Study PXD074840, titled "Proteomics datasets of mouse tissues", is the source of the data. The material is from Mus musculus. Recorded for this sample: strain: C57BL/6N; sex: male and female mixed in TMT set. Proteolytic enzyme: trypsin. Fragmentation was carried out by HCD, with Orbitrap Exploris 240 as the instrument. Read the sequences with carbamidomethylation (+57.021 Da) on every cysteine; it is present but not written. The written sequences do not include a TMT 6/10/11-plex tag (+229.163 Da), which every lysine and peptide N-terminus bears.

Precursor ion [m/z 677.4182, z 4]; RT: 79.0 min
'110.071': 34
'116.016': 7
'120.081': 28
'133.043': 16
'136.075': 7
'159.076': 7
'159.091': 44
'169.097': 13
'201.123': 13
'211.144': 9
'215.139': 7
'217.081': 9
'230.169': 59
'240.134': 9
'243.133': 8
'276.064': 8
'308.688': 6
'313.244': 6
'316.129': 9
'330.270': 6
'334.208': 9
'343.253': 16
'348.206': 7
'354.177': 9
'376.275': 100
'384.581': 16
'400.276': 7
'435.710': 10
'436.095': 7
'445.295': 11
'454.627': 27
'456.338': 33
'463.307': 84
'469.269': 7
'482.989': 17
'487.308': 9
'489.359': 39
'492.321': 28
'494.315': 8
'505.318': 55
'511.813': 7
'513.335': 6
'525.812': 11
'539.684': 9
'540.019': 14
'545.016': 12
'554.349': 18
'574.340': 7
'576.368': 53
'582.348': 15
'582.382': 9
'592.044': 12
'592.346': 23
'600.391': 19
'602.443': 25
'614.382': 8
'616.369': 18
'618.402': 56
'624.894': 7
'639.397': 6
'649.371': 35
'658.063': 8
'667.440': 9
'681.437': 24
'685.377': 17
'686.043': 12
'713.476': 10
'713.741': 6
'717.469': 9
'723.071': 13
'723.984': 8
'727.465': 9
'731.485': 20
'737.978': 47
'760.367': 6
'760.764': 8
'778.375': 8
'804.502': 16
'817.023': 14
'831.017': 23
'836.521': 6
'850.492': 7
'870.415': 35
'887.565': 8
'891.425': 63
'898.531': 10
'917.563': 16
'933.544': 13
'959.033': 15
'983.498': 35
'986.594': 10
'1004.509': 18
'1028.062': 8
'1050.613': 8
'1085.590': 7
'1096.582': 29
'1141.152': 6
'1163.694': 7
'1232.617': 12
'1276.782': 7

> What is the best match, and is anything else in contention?
LNTHVKPLIWIESVIEK, probability 0.99

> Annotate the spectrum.
  110.07 imm H
  159.09 imm W
  230.17 intact tag
  343.25 b1
  348.21 b4 2+
  376.28 y1
  384.58 b6 3+
  454.63 b8 3+
  487.31 y2-H2O
  492.32 b9 3+
  505.32 y2
  554.35 b10 3+
  576.37 b6 2+
  592.04 b11 3+
  600.39 y3-H2O
  618.40 y3
  624.89 b7 2+
  681.44 b8 2+
  717.47 y4
  737.98 b9 2+
  804.50 y5
  831.02 b10 2+
  887.57 b11 2+
  933.54 y6
  986.59 b13-H2O 2+
Probable second peptide in the scan: LICCDILDVLDKHLIPAANTGESK, charge 5, m/z 677.38; its peaks: b2 456.34, y2 463.31, y3 592.35, b3 616.37, y4 649.37, b5 891.43, b6 1004.51, b8 1232.62